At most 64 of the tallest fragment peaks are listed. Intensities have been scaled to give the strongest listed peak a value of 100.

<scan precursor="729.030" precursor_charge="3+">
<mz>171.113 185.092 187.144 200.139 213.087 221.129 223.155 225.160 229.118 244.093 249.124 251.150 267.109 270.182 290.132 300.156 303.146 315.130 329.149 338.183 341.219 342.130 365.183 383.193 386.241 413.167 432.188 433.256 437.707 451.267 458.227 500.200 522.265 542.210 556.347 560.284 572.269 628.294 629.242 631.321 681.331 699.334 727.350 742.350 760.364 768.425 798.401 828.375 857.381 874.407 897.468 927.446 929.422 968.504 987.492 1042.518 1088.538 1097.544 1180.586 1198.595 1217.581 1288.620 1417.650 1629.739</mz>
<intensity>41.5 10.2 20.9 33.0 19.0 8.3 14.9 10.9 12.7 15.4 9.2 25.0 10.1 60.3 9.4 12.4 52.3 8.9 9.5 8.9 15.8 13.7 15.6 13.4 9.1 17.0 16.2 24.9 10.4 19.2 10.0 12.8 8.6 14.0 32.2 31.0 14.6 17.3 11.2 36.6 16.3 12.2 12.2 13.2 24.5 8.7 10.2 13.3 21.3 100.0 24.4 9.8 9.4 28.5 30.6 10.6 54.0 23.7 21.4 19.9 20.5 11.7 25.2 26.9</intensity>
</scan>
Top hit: GLVAKSPDEAETINEAKEHF
Probability: 99%
Runners-up: none close
Mods: none | Matched intensity: 71% | Cleavages seen: 15 of 19 | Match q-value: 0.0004 | Source protein: HotDog ACOT-type domain-containing protein (CELE_F57F4.1, Q94245) | Location: 238-257 | Residues the ladder does not order: G1-L2, K5-S6, P7-D8, H19-F20
Matched peaks:
- b2, 171.113
- int(SP), 185.092
- int(AK), 200.139
- int(PD), 213.087
- int(NE), 244.093
- int(EH), 267.109
- b3, 270.182
- y2, 303.146
- int(NEA), 315.130
- b4, 341.219
- int(PDE), 342.130
- int(VAKS), 386.241
- int(PDEA), 413.167
- y3, 432.188
- y7^2+, 437.707
- int(ETIN), 458.227
- int(PDEAE), 542.210
- b6, 556.347
- y4, 560.284
- y5, 631.321
- y6-18, 742.350
- y6, 760.364
- b8, 768.425
- y7-17, 857.381
- y7, 874.407
- b9, 897.468
- b10, 968.504
- y8, 987.492
- y9, 1088.538
- b11, 1097.544
- b12-18, 1180.586
- b12, 1198.595
- y10, 1217.581
- y11, 1288.620
- y12, 1417.650
- y14, 1629.739

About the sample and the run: The analysed material came from Caenorhabditis elegans. Digestion was done with chymotrypsin.